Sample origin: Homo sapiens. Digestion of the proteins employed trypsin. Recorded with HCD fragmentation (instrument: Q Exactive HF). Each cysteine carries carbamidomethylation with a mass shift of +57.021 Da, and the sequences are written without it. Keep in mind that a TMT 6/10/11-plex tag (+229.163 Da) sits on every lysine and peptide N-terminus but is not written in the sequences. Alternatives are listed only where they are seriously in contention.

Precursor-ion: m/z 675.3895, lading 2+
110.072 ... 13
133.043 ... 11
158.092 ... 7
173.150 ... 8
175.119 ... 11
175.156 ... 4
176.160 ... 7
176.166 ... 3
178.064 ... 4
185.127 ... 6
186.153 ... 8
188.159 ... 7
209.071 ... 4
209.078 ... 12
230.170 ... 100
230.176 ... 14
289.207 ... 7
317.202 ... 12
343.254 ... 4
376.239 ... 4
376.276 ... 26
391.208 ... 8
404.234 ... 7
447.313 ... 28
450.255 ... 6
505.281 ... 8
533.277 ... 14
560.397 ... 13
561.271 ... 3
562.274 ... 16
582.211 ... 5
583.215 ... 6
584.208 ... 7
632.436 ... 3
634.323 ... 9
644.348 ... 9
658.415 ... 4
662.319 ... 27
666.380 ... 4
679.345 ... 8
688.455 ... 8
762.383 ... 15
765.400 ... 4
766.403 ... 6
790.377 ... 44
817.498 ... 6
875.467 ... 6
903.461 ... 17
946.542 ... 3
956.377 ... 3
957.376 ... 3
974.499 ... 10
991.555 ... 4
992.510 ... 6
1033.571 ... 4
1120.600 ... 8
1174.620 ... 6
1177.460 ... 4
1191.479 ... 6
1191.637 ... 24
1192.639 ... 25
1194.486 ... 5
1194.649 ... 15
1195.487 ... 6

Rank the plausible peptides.
SSEEQIAK
Match confidence: 99%

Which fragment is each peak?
{"whole tag": 230.170, "a1": 289.207, "b1": 317.202, "a2": 376.239, "y1": 376.276, "b2": 404.234, "y2": 447.313, "a3": 505.281, "b3": 533.277, "y3": 560.397, "a4": 634.323, "b4": 662.319, "parent-H2O(2+)": 666.380, "y4": 688.455, "a5": 762.383, "b5": 790.377, "y5": 817.498, "a6": 875.467, "b6": 903.461, "y6": 946.542, "b7": 974.499, "y7": 1033.571}

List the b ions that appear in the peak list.
b1, b2, b3, b4, b5, b6 and b7.

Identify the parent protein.
Golgin subfamily A member 4 (GOLGA4, Q13439), residues 473 to 480.